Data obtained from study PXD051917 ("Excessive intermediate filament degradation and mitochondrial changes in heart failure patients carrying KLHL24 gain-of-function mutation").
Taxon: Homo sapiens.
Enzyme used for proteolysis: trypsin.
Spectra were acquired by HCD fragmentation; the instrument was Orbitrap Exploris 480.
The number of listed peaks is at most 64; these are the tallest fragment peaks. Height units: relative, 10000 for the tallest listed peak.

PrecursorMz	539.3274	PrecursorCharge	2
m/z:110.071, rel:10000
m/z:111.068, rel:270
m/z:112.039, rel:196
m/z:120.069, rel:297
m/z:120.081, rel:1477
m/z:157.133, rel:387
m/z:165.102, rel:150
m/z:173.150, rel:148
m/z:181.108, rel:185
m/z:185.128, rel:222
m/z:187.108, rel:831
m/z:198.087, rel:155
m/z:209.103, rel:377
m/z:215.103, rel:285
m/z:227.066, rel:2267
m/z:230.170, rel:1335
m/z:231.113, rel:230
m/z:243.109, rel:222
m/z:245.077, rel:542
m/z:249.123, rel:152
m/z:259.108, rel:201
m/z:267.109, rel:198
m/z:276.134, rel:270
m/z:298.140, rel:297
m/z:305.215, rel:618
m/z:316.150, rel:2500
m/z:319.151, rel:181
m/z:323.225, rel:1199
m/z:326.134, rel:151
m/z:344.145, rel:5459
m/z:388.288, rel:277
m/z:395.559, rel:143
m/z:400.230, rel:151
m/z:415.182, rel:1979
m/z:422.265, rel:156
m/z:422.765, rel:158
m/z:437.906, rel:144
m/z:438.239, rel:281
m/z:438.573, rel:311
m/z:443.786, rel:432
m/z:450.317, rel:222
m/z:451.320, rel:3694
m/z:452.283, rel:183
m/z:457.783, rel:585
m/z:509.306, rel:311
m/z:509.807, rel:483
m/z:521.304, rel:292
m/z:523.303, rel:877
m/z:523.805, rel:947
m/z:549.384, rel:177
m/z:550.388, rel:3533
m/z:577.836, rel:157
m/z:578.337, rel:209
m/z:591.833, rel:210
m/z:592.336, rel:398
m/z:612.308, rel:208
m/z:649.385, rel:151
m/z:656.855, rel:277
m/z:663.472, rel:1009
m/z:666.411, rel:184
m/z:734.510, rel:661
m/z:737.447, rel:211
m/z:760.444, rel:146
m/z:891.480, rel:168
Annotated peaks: 451.320 y1 | 550.388 y2 | 663.472 y3 | 734.510 y4 | 245.077 b2 | 344.145 b3 | 415.182 b4 | 227.066 b2-H2O | 326.134 b3-H2O | 316.150 a3 | 157.133 int AI-CO | 185.128 int AI | 187.108 int DV-CO | 215.103 int DV | 305.215 cleaved tag
Putative peptide: (+42.01)-SDVAIVK(+304.21)
Estimated confidence: almost certain
Mods: acetylation on the N-terminus and a TMTpro tag on K7 | Elemental formula: C42[13C]7H85N9[15N]2O15 | Precursor error: +0.0 ppm | Backbone bonds with an ion: 5 of 6 | Taxon: Homo sapiens | Measured neutral mass: 1076.640 Da | Residues the ladder does not order: S1-D2